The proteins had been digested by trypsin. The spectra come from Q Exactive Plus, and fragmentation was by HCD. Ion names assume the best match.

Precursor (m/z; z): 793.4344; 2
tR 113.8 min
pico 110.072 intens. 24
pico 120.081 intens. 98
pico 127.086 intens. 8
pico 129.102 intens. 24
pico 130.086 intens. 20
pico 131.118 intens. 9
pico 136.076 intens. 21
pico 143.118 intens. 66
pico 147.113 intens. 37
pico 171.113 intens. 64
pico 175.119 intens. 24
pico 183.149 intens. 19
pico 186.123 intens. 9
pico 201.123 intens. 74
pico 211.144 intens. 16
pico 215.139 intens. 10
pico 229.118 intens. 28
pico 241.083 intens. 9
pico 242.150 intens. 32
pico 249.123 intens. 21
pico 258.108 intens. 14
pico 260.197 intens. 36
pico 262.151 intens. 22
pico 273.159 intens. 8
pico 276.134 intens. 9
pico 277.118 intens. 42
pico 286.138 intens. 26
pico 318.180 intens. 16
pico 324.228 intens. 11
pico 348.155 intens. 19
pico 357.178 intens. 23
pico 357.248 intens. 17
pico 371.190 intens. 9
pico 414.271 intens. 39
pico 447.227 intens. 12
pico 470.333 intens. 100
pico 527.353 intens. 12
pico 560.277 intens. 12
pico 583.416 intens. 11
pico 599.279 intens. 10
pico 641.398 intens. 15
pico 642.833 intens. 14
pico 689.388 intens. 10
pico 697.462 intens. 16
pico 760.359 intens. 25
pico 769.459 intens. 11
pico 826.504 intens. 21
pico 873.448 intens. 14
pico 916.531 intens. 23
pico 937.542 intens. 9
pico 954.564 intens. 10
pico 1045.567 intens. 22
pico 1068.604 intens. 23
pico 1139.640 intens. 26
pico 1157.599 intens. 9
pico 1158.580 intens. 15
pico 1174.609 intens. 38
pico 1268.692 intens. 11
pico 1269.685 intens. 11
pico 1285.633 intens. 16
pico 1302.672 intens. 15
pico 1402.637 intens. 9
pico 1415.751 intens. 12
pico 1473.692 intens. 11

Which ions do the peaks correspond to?
imm F 120.081, y1-H2O+ 129.102, y1-NH3+ 130.086, a2+ 143.118, y1+ 147.113, b2+ 171.113, y2+ 260.197, y3+ 357.248, internal-IQE 371.190, y4+ 414.271, y5+ 527.353, y6+ 641.398, y11-H2O++ 642.833, y7+ 769.459, y8+ 916.531, y9+ 1045.567, y10+ 1174.609, y11-NH3+ 1285.633, y11+ 1302.672, y12+ 1415.751

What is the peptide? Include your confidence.
1) AVIQEEFQNLGPIK (0.99)

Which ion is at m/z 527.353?
The peak at m/z 527.353 belongs to y5+, i.e. the last 5 residues (LGPIK), charge 1+.

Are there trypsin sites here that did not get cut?
The peptide contains none.

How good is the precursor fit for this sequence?
The m/z calculates to 793.4329, so the error is +1.9 ppm.

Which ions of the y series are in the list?
y1, y2, y3, y4, y5, y6, y7, y8, y9, y10, y11 and y12.